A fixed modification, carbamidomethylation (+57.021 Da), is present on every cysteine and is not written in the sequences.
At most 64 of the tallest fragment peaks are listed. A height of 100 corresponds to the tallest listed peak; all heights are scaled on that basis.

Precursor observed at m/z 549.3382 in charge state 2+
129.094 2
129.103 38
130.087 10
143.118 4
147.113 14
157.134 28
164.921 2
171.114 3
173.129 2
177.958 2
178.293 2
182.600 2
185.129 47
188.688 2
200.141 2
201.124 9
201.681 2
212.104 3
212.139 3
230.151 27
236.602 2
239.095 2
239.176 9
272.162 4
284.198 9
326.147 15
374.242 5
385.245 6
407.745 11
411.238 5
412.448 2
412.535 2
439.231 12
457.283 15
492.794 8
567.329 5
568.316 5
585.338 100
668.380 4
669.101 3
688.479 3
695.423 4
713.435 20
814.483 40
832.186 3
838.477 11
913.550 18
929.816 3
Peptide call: LAVTKPNNIK - 99%
Modified residues: none; Chemical formula: C49H88N14O14; Monoisotopic mass: 1096.6604 Da; Precursor error: +1.3 ppm; Explained intensity: 88%; Backbone bonds with an ion: 8 of 9; Taxon: Homo sapiens; Neutral mass: 1096.662 Da; Order not fixed by the main ion series: P6-N7
Fragment ions:
ion	m/z
y1	147.113
y3	374.242
y5	585.338
y6	713.435
y7	814.483
y7 2+	407.745
y8	913.550
y8 2+	457.283
y9 2+	492.794
b2	185.129
b3	284.198
b4	385.245
b8	838.477
y1-H2O	129.103
y1-NH3	130.087
y5-NH3	568.316
a2	157.134
internal AV-CO	143.118
internal AV	171.114
internal VT-CO	173.129
internal VT	201.124
internal PN	212.104
internal TK-H2O	212.139
internal TK	230.151
internal AVT	272.162
internal PNN	326.147
internal PNNI	439.231

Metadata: Derived from Homo sapiens. Cleavage enzyme: trypsin. The technique used to fragment the peptides was HCD.